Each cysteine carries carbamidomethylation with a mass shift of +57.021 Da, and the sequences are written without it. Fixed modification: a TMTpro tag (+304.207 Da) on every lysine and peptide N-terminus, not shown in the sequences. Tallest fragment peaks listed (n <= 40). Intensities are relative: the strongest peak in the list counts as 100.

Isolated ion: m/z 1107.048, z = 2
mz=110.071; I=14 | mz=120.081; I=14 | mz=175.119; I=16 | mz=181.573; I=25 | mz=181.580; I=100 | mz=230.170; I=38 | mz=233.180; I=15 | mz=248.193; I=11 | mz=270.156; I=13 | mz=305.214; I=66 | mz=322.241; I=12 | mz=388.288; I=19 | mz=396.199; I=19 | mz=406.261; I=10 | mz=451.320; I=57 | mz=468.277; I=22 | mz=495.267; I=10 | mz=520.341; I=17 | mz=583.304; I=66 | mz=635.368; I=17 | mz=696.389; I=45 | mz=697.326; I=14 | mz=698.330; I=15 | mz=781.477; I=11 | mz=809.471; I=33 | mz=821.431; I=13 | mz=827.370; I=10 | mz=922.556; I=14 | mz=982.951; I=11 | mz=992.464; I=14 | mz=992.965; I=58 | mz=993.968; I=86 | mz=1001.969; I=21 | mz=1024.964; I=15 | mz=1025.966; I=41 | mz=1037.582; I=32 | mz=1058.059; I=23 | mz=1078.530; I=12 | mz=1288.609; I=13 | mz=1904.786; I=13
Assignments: intact tag 305.214, b(2) 583.304, y(1) 451.320, b(3) 696.389, b(4) 809.471, b(6) 1037.582, precursor-H3PO4²⁺ 1058.059, b(1) 468.277, y(3)-H3PO4 635.368, y(2)-H3PO4 520.341, b(5) 922.556, y(5)-H3PO4 821.431, y(7)-H3PO4 1078.530, a(4) 781.477
Rank 1: YDLILDEQGEDS[Phospho]K [firm, 99%]
Mods: phosphorylation on S12 | Molecular formula: C81[13C]14H152N17[15N]4O36P | Calculated mass: 2212.0798 Da | Cleavages seen: 7 of 12 | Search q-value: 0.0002 | Source protein: Peptidyl-prolyl cis-trans isomerase-like 4 (Ppil4, Q9CXG3) | Species: Mus musculus | Residues the ladder does not order: E7-S12

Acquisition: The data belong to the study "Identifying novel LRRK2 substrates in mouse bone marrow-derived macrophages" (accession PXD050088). Organism: Mus musculus. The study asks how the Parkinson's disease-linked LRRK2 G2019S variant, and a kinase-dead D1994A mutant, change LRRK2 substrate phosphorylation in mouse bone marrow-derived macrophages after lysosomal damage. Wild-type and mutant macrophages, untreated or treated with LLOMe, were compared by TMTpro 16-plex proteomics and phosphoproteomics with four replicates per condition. Digestion: trypsin. Acquisition details: instrument Orbitrap Eclipse, fragmentation HCD.